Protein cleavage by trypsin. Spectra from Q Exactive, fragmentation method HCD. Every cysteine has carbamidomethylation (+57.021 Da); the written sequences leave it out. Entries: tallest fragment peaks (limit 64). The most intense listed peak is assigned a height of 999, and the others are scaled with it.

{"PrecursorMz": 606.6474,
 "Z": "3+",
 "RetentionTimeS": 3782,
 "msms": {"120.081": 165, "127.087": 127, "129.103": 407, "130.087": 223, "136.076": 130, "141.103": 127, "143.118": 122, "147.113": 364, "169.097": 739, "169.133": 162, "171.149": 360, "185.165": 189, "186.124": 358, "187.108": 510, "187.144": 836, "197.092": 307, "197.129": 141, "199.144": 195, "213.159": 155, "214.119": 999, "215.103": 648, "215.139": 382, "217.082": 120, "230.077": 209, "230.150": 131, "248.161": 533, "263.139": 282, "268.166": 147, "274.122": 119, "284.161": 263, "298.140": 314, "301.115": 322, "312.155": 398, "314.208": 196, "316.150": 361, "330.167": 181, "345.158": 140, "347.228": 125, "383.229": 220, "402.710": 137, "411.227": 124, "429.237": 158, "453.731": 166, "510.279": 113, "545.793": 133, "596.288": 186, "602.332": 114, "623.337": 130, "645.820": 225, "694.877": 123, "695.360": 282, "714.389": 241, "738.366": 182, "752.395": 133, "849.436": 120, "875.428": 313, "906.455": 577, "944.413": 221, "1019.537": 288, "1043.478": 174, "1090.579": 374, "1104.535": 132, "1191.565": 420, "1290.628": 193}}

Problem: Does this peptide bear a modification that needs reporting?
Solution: No, nothing to report.

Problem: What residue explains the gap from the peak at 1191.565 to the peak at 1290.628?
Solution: It works out to 99.063, which fits valine (V) (residue mass 99.068).

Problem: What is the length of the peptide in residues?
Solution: 16 residues in total.

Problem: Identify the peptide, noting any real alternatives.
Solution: VDTIVVSTQHDEFVTK
Reliability: 99%
Alternative assignments: n/a

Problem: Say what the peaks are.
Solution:
mz,ion
120.081,imm. F
129.103,y_1-H2O
130.087,y_1-NH3
147.113,y_1
187.108,a_2
197.092,b_2-H2O
215.103,b_2
230.150,y_2-H2O
248.161,y_2
298.140,b_3-H2O
312.155,int(DTI-H2O)
314.208,int(TIV)
316.150,b_3
330.167,int(DTI)
347.228,y_3
411.227,b_4-H2O
429.237,b_4
596.288,y_10++
623.337,y_5
645.820,y_11++
695.360,y_12++
738.366,y_6
875.428,y_7
1104.535,y_9
1191.565,y_10
1290.628,y_11

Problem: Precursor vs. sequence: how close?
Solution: Referenced to the computed m/z of 606.6475, the error is -0.2 ppm.

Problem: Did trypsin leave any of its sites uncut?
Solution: Missed sites: 0.

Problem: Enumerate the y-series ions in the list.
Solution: y1, y2, y3, y5, y6, y7, y9, y10, y11 and y12.